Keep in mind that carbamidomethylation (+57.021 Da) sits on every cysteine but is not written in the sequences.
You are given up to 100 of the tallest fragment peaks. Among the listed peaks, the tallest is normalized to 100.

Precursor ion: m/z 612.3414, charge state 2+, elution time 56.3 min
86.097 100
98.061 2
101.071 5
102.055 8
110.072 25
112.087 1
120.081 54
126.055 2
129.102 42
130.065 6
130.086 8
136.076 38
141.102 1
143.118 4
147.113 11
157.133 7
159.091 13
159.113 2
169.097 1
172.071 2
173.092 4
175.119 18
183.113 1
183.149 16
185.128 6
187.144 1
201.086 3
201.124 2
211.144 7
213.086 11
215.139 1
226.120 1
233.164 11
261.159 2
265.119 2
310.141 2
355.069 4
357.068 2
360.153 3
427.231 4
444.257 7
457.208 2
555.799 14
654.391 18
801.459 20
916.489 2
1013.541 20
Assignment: LPPDFPIPATR (0.99)
Bond coverage: 7 of 10; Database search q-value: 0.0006; Observed mass: 1222.668 Da
Interpreted peaks:
m/z 175.119: y(1)
m/z 444.257: y(4)
m/z 654.391: y(6)
m/z 801.459: y(7)
m/z 916.489: y(8)
m/z 1013.541: y(9)
m/z 555.799: y(10)++
m/z 211.144: b(2)
m/z 427.231: y(4)-NH3
m/z 183.149: a(2)
m/z 141.102: internal PA-CO
m/z 169.097: internal PA
m/z 173.092: internal AT
m/z 213.086: internal PD
m/z 310.141: internal PPD
m/z 360.153: internal PDF
m/z 457.208: internal PPDF
m/z 86.097: immonium L/I
m/z 112.087: immonium R-NH3
m/z 120.081: immonium F

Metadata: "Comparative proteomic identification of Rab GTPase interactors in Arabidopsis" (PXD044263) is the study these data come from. The sample is from Arabidopsis thaliana. The study sought candidate interactors of post-Golgi Rab GTPases in Arabidopsis roots. GFP-tagged RAB-A5c, RAB-A2a and RAB-G3f were pulled down with anti-GFP beads from crosslinked microsomes, with untagged wild-type Col-0 plants as control, about three replicates per line. Interactor lists were ranked by comparing the proteomes. Enzymatic digestion was performed using trypsin. Mass spectrometer: Q Exactive.